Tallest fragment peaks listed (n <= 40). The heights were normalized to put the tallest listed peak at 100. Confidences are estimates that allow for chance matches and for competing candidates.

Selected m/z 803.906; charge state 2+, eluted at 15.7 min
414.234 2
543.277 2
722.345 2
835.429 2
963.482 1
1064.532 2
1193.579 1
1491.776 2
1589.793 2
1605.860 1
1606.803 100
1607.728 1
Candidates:
1) DKAVETQLFEEAAR (90%)
Modifications: none; Chemical formula: C69H111N19O25; Monoisotopic mass: 1605.7999 Da; Bonds covered: 6 of 13; Taxon: Akkermansia muciniphila; Precursor neutral mass: 1605.797 Da
Identified fragments: b4 414.234 | b5 543.277 | y6 722.345 | y7 835.429 | y8 963.482 | y9 1064.532 | y10 1193.579 | y13 1491.776 | precursor 1606.803

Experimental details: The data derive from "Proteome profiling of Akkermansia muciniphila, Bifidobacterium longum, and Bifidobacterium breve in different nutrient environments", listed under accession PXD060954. Species sampled: Akkermansia muciniphila ATCC BAA-835. Conditions of this sample: strain: ATCC BAA-835; treatment: monoculture; medium: BHI base medium; material: cell pellet; time: 24 h. Proteolysis: trypsin. Mass spectrometer used: timsTOF Pro.